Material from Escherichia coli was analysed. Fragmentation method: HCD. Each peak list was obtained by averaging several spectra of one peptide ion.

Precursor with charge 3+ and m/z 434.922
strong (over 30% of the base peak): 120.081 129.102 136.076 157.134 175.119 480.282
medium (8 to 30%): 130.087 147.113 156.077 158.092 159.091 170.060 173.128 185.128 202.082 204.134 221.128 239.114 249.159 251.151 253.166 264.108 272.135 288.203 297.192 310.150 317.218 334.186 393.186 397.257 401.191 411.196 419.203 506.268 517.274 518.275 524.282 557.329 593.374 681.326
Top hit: THATLVSPVHLK 0.99
Modified residues: none
Elemental formula: C59H99N17O16
Theoretical neutral mass: 1301.7456 Da
Matched intensity: 26%
From protein: Transcriptional repressor IclR (iclR, P16528)
Residues: 187-198
Taxon: Escherichia coli
Interpreted peaks: y1+ at 147.11, y3+ at 397.26, y5+ at 593.37, y5++ at 297.19, b2+ at 239.11, b3+ at 310.15, b4+ at 411.20, b5+ at 524.28, y1-H2O+ at 129.10, y1-NH3+ at 130.09, b4-H2O+ at 393.19, b5-H2O+ at 506.27, PVH internal at 334.19